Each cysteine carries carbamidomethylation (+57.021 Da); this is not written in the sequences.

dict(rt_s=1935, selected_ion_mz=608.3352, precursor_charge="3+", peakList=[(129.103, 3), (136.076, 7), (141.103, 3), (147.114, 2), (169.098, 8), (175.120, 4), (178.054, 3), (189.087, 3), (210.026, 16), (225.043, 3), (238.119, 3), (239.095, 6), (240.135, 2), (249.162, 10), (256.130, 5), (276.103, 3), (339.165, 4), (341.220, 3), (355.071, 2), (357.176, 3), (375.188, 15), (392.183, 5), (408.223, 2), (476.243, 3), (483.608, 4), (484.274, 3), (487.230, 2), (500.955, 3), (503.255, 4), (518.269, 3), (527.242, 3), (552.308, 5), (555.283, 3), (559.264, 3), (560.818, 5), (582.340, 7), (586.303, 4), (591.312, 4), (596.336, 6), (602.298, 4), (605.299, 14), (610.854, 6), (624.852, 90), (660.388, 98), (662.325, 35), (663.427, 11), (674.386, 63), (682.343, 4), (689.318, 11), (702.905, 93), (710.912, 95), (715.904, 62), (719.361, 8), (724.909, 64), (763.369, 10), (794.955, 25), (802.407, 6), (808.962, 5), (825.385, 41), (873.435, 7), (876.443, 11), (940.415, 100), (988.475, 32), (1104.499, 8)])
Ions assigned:
189.087	y2-18
238.119	internal PAS-18
240.135	internal PAA
256.130	internal PAS
357.176	y4-18
375.188	y4
476.243	y5
552.308	b12-17^2
560.818	b12^2
596.336	b13^2
624.852	b14^2
674.386	b15^2
715.904	b16-18^2
724.909	b16^2
808.962	b18^2
Possible identities:
1) GLRQRPAAAAAGAGVTPAST, 0.90
Mods: none; Theoretical neutral mass: 1821.9809 Da; Precursor error: +1.5 ppm; Backbone bonds with an ion: 6 of 19; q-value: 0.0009; Protein's organism: Chlamydomonas reinhardtii; Precursor neutral mass: 1821.984 Da; Residues whose order the peaks leave open: G1-G12, P17-A18, S19-T20

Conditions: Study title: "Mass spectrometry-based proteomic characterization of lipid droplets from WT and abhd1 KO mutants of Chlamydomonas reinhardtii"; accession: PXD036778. The origin of the sample is Chlamydomonas reinhardtii. Experimental condition: material: isolated lipid droplets; treatment: nitrogen starvation; genotype: wild type. Protein cleavage by trypsin. Instrument = Q Exactive HF.